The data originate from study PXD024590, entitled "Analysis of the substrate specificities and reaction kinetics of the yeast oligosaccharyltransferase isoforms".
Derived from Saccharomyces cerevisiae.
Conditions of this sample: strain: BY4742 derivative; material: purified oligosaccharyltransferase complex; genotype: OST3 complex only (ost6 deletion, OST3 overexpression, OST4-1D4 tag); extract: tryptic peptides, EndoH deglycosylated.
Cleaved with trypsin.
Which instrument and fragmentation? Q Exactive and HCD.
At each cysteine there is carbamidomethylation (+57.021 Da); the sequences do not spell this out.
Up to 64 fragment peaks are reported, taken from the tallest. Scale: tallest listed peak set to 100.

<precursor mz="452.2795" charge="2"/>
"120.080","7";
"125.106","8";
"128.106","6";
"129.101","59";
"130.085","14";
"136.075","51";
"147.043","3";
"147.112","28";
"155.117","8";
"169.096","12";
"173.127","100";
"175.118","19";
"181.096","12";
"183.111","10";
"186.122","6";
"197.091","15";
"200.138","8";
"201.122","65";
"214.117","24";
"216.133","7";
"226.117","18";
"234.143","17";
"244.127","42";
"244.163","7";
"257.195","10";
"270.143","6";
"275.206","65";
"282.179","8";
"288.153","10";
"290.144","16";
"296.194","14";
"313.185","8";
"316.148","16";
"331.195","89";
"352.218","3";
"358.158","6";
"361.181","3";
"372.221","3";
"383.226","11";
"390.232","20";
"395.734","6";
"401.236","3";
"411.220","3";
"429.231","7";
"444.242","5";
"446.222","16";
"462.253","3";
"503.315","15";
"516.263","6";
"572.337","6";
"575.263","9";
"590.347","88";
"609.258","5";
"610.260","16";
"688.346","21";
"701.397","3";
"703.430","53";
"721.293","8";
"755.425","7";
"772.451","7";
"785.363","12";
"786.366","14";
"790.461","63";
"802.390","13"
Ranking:
1. LSISIDKK (confidence 0.99)
Mods: none; Molecular formula: C40H74N10O13; Monoisotopic mass: 902.5437 Da; Error: +0.8 ppm; Intensity explained: 60%; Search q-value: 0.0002; Residues the ladder does not order: none
Fragment annotation:
"120.080","7" = ?;
"125.106","8" = ?;
"128.106","6" = ?;
"129.101","59" = y1-H2O+;
"130.085","14" = y1-NH3+;
"136.075","51" = ?;
"147.043","3" = ?;
"147.112","28" = y1+;
"155.117","8" = ?;
"169.096","12" = ?;
"173.127","100" = a2+;
"175.118","19" = ?;
"181.096","12" = ?;
"183.111","10" = b2-H2O+;
"186.122","6" = ?;
"197.091","15" = ?;
"200.138","8" = ?;
"201.122","65" = b2+;
"214.117","24" = ?;
"216.133","7" = int DK-CO;
"226.117","18" = ?;
"234.143","17" = ?;
"244.127","42" = int DK;
"244.163","7" = ?;
"257.195","10" = y2-H2O+;
"270.143","6" = int SIS-H2O;
"275.206","65" = y2+;
"282.179","8" = ?;
"288.153","10" = int SIS;
"290.144","16" = ?;
"296.194","14" = b3-H2O+;
"313.185","8" = ?;
"316.148","16" = int SID;
"331.195","89" = ?;
"352.218","3" = y6++;
"358.158","6" = ?;
"361.181","3" = ?;
"372.221","3" = y3-H2O+;
"383.226","11" = b4-H2O+;
"390.232","20" = y3+;
"395.734","6" = y7++;
"401.236","3" = b4+;
"411.220","3" = ?;
"429.231","7" = int ISID;
"444.242","5" = int SIDK;
"446.222","16" = ?;
"462.253","3" = ?;
"503.315","15" = y4+;
"516.263","6" = ?;
"572.337","6" = y5-H2O+;
"575.263","9" = ?;
"590.347","88" = y5+;
"609.258","5" = ?;
"610.260","16" = ?;
"688.346","21" = ?;
"701.397","3" = ?;
"703.430","53" = y6+;
"721.293","8" = ?;
"755.425","7" = ?;
"772.451","7" = y7-H2O+;
"785.363","12" = ?;
"786.366","14" = ?;
"790.461","63" = y7+;
"802.390","13" = ?
Likely also present: VNLEDPSK, 2+, precursor 451.23. Ions: 214.117 (b2+), 234.143 (y2+), 331.195 (y3+), 446.222 (y4+), 575.263 (y5+), 688.346 (y6+), 802.390 (y7+)